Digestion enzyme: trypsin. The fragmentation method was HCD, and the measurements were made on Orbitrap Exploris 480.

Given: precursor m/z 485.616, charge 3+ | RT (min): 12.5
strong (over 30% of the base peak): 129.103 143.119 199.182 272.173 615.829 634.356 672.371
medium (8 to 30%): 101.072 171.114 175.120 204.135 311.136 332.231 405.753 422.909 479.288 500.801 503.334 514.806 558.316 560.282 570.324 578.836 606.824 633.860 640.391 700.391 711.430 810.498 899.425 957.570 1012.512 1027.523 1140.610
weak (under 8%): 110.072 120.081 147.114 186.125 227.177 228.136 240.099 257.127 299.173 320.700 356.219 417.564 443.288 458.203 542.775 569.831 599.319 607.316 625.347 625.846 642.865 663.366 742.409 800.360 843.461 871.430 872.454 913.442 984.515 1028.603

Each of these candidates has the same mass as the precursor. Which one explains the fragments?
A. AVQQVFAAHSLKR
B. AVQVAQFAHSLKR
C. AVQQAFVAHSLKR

(C)

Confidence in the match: 99%
Fragment annotation:
y1	175.120
y4	503.334
y5	640.391
y5^2	320.700
y6	711.430
y6^2	356.219
y7	810.498
y7^2	405.753
y8	957.570
y8^2	479.288
y9	1028.603
y9^2	514.806
y10^2	578.836
y11^2	642.865
b2	171.114
b3	299.173
y10-H2O^2	569.831
y10-NH3^2	570.324
y11-H2O^2	633.860
y11-NH3^2	634.356
a2	143.119
imm. Q	101.072
imm. H	110.072
imm. F	120.081